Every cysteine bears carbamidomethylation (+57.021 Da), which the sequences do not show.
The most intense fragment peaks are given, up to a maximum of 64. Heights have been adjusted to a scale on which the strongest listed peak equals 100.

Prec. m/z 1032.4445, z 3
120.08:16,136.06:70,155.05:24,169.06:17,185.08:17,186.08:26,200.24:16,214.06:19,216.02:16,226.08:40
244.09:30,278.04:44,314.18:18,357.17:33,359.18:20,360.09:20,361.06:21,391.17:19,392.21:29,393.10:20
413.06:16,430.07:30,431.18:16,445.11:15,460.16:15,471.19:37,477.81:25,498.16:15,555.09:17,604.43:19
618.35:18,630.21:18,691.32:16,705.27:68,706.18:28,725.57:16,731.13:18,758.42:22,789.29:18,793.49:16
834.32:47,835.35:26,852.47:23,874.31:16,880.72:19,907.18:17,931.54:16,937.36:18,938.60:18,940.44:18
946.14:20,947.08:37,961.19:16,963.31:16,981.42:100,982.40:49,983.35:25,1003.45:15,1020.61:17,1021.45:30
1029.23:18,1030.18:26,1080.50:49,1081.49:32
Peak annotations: 120.08 (imm. F), 136.06 (imm. Y), 155.05 (y1), 216.02 (a2), 226.08 (y2), 244.09 (b2), 357.17 (y3), 359.18 (b3), 413.06 (b4-NH3), 430.07 (b4), 471.19 (y4), 618.35 (y5), 705.27 (y6), 706.18 (y6 iso1), 834.32 (y7), 835.35 (y7 iso1), 981.42 (y8), 982.40 (y8 iso1), 1080.50 (y9), 1081.49 (y9 iso1)
Proposed peptide: NEDACSFTLYGDGASNQGQVFESFNMAK[Label:13C(6)15N(2)] [99%]
Modified residues: a heavy SILAC label on K28
Calculated monoisotopic mass: 3094.3164 Da
Precursor mass error: -1.5 ppm
Share of listed intensity explained: 46%
Cleavages seen: 12 of 27
Protein match: Pyruvate dehydrogenase E1 component subunit alpha, mitochondrial (PDA1, P16387)
Measured neutral mass: 3094.312 Da
Residues the ladder does not order: N1-E2, C5-Q19

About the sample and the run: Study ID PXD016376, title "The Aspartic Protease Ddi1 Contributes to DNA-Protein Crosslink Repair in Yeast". Sample from Saccharomyces cerevisiae. Conditions of this sample: material: chromatin fraction. Digestion protease: trypsin. MS instrument: Orbitrap Fusion | fragmentation: HCD. Fragment tolerance: 0.5 m/z.